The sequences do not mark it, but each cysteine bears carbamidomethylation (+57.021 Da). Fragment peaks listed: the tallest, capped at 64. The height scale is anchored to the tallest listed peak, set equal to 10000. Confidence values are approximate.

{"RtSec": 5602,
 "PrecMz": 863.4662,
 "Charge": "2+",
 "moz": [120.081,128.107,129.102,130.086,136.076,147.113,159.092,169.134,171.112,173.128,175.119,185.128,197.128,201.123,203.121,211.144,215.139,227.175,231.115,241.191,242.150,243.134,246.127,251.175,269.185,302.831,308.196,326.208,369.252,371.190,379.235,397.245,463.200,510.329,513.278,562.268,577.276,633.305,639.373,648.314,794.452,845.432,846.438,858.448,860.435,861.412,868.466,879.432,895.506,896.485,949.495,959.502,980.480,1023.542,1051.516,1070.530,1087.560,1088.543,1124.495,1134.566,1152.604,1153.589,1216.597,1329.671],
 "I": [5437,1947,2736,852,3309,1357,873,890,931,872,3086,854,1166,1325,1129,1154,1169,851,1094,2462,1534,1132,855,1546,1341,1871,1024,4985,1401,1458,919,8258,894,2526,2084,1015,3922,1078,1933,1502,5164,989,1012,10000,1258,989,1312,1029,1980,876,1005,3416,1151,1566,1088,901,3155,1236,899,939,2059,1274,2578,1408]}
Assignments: 175.119 y1, 577.276 y5, 648.314 y6, 858.448 y8, 959.502 y9, 1087.560 y10, 1216.597 y11, 1329.671 y12, 269.185 b2, 326.208 b3, 397.245 b4, 510.329 b5, 639.373 b6, 868.466 b8, 463.200 y4-NH3, 513.278 y5-CH4SO, 794.452 y8-CH4SO, 1070.530 y10-NH3, 1152.604 y11-CH4SO, 251.175 b2-H2O, 308.196 b3-H2O, 379.235 b4-H2O, 128.107 a1, 241.191 a2, 369.252 a4, 171.112 internal LG, 185.128 internal AL, 211.144 internal PL, 215.139 internal LE-CO, 242.150 internal LGA, 243.134 internal LE, 371.190 internal LEQ
Candidate: [Acetyl]-LLGALEQTPLAPM[Oxidation]ASR
How sure: 0.85
Modified residues: acetylation on the N-terminus and oxidation on M13; Molecular formula: C75H128N20O24S; Calculated monoisotopic mass: 1724.9131 Da; Error: +2.7 ppm; Explained intensity: 64%; Measured neutral mass: 1724.918 Da; Residues the ladder does not order: L1-L2, P9-L10, P12-S15

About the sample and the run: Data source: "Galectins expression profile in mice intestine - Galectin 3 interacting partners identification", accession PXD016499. The sample comes from Mus musculus. Sample conditions: strain: C57BL/6; material: jejunum enterocytes. Protease used: trypsin. Dissociation method: HCD.